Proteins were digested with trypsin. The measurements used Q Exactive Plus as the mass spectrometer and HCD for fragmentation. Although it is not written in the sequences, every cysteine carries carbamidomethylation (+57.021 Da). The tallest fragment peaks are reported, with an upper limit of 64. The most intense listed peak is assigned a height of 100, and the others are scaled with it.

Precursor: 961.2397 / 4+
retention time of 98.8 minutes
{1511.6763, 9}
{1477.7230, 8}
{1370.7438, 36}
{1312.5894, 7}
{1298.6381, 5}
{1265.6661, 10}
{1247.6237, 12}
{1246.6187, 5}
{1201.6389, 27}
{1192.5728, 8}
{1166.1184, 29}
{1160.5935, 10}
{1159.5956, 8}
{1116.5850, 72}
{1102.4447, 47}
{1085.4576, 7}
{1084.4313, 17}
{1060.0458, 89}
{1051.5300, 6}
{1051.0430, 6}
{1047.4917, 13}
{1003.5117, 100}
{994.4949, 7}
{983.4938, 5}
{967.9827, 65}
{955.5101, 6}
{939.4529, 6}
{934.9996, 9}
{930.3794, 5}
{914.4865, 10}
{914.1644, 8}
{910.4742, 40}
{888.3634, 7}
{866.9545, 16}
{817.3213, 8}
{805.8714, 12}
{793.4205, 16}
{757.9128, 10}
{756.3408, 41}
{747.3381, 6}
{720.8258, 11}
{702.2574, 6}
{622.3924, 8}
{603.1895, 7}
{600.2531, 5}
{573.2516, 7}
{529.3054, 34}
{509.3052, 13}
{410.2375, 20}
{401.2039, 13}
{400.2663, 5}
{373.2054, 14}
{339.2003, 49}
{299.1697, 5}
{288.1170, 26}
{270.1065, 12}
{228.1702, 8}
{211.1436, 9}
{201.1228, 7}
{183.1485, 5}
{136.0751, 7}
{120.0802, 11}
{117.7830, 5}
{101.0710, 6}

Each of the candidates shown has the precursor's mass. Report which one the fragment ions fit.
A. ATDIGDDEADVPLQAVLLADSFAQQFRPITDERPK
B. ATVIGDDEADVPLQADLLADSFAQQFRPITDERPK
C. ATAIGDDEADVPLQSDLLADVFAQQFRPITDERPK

A, ATDIGDDEADVPLQAVLLADSFAQQFRPITDERPK. Tally of matched b and y ions: 24 for A, 11 for B and 6 for C.

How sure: very strong, 99%
Peak annotations:
y17^2 1003.5117
y18^2 1060.0458
y19^2 1116.5850
y16^2 967.9827
int PLQ 339.2003
b11 1102.4447
y15^2 910.4742
y24^2 1370.7438
y4 529.3054
y20^2 1166.1184
y21^2 1201.6389
b3 288.1170
int PLQA 410.2375
b11-H2O 1084.4313
y14^2 866.9545
y13^2 793.4205
a4 373.2054
int PLQAV 509.3052
b4 401.2039
b3-H2O 270.1065
F immonium 120.0802
y22^2 1265.6661
y12^2 757.9128
int PL 211.1436
b15 1511.6763
b8 817.3213
int PLQAVL 622.3924
y24^3 914.1644
b9 888.3634
b6 573.2516
y17-H2O^2 994.4949
b13 1312.5894
Q immonium 101.0710
y18-H2O^2 1051.0430
y8 955.5101
y18-NH3^2 1051.5300
int PL-CO 183.1485
y3 400.2663
int QAV 299.1697